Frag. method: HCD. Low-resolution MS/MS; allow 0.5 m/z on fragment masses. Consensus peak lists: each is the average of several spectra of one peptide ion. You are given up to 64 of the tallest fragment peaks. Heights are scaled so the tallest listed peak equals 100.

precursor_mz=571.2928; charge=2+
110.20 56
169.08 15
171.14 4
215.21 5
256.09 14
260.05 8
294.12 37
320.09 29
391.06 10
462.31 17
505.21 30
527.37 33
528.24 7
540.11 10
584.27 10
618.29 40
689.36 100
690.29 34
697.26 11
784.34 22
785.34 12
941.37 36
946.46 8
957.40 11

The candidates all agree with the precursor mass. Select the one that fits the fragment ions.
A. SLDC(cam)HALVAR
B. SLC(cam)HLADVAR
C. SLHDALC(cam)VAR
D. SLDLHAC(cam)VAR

Candidate C: SLHDALC(cam)VAR. The number of matched b and y ions is 2 for A, 3 for B, 5 for C and 3 for D.

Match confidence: 0.99
Peak labels: 689.36 is y6 | 110.20 is immonium H | 618.29 is y5 | 941.37 is y8 | 690.29 is y6 M+1 | 505.21 is y4 | 320.09 is b3-H2O | 462.31 is y8-H2O++